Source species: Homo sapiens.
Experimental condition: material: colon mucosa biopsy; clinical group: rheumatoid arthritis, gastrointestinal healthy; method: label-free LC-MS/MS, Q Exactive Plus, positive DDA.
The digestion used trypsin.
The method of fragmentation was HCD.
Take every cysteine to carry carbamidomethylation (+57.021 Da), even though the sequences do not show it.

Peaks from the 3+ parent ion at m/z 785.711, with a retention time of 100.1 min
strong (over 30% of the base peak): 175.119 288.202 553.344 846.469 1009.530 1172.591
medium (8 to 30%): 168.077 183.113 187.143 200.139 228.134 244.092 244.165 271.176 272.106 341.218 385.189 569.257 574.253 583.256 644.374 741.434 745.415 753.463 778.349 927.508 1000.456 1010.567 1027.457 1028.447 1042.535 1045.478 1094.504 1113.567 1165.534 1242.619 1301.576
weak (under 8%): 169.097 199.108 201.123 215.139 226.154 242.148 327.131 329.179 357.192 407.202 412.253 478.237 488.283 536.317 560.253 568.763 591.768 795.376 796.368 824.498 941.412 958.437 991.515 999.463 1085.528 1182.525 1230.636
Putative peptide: QGPGPSRDYSHYYTTIQDLR at M+1
Estimated probability: 90%
Intensity explained: 55%
Measured neutral mass: 2354.111 Da (M+1 peak)
Annotated peaks: y1 +R at 175.119; y2 +L at 288.202; y5 +IQD at 644.374; y6 +T at 745.415; y7 +T at 846.469; y8 +Y at 1009.530; y9 +Y at 1172.591; b8 at 795.376; b9 +Y at 958.437; b10 +S at 1045.478; b11 +H at 1182.525; b11^2+ at 591.768; y2-NH3 at 271.176; y8-H2O at 991.515; y16-NH3^2+ at 999.463; b2-H2O at 168.077; b8-NH3 at 778.349; b9-NH3 at 941.412; b10-H2O at 1027.457; b10-NH3 at 1028.447; b11-NH3^2+ at 583.256; internal-TI-CO at 187.143; internal-TI at 215.139; internal-IQ at 242.148; internal-QD at 244.092; internal-YY at 327.131